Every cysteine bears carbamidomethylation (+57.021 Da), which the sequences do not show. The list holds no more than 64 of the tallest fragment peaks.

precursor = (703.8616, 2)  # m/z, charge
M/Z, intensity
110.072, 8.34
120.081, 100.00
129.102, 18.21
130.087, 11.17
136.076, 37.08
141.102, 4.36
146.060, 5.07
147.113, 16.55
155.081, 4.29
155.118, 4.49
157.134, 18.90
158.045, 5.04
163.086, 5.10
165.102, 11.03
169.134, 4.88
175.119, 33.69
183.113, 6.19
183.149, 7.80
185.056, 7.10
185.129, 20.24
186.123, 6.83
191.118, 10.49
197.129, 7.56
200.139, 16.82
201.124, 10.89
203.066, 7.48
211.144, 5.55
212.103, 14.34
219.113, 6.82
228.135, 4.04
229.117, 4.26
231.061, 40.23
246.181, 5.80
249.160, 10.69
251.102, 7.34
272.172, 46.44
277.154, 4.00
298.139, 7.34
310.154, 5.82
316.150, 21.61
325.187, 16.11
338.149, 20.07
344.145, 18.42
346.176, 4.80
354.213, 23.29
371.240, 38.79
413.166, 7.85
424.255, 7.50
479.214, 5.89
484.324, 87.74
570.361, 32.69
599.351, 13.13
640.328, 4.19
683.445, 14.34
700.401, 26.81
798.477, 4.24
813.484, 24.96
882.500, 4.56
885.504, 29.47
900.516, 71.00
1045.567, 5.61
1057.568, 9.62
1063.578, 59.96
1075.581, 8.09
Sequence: N[Deamidated]DIYSLTDIPVR
Certainty: 98%
Elemental formula: C62H99N15O22 | Calculated mass: 1405.7089 Da | Error: -0.2 ppm | Share of listed intensity explained: 53% | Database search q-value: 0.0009 | Order not fixed by the main ion series: N1-D2, P10-V11
Assigned peaks: Y immonium at 136.076, PV-CO internal at 169.134, y(1) at 175.119, SL-H2O internal at 183.113, IP-CO internal at 183.149, PV internal at 197.129, SL internal at 201.124, a(2) at 203.066, IP internal at 211.144, DI internal at 229.117, b(2) at 231.061, IY-CO internal at 249.160, YS internal at 251.102, IY internal at 277.154, a(3) at 316.150, b(3) at 344.145, y(3)-NH3 at 354.213, y(3) at 371.240, DIYS internal at 479.214, y(4) at 484.324, y(5) at 599.351, y(6) at 700.401, y(7) at 813.484, y(8)-H2O at 882.500, y(8) at 900.516, y(9)-H2O at 1045.567, y(9) at 1063.578

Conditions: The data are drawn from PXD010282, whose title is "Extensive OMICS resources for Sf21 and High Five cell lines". The study covers Spodoptera frugiperda and Trichoplusia ni. Sample details: strain: Sf21; material: cells; extract: tryptic peptides, high pH reversed-phase prefractionated; method: MaxQuant Andromeda peak list, HCD FTMS. The enzyme used for digestion was trypsin. Fragments with a clear isotope pattern were recalculated as singly charged ions.